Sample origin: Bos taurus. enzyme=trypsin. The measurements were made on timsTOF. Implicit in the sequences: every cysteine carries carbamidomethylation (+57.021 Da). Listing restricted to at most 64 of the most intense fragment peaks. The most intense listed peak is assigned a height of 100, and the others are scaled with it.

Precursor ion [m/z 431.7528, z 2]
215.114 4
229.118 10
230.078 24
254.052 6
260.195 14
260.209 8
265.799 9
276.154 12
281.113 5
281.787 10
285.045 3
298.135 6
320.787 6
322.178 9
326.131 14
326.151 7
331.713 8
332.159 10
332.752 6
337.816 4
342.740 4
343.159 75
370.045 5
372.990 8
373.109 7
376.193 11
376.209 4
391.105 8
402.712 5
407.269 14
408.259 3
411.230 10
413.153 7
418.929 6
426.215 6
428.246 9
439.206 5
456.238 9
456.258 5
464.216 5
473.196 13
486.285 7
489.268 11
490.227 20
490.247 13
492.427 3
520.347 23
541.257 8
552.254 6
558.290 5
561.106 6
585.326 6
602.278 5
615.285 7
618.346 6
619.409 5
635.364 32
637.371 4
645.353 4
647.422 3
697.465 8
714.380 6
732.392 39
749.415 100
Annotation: 229.118 [internal-DL], 260.195 [y2], 326.131 [b3-NH3], 343.159 [b3], 407.269 [y3], 428.246 [a4], 456.238 [b4], 489.268 [internal-DLFL], 490.227 [internal-NDLF], 520.347 [y4], 618.346 [y5-NH3], 635.364 [y5], 732.392 [y6-NH3], 749.415 [y6]
Peptide call: LNDLFLK
Estimated confidence: very strong, 98%
Modified residues: none
Theoretical neutral mass: 861.4960 Da
Precursor error: -5.7 ppm
Matched intensity: 52%
Bonds covered: 5 of 6
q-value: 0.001
Measured neutral mass: 861.491 Da
Order not fixed by the main ion series: L6-K7